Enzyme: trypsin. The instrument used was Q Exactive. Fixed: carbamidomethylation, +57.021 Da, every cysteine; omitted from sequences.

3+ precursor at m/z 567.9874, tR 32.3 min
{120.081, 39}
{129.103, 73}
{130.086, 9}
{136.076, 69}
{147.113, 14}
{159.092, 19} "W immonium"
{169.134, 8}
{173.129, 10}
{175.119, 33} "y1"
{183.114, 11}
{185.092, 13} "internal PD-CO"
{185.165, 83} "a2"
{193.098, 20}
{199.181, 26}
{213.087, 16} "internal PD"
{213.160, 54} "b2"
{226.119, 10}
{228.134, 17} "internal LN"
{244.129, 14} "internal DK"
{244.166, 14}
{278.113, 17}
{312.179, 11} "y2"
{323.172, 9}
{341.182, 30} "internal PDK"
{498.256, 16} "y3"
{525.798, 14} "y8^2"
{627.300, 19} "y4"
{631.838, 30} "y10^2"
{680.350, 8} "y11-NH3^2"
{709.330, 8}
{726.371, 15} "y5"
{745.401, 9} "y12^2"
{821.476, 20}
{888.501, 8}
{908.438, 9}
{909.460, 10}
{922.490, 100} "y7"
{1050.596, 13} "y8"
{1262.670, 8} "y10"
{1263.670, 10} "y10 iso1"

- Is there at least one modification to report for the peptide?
  No modifications to list.

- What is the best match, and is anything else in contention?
  #1 IVLNPDKPVVEWHR, 0.99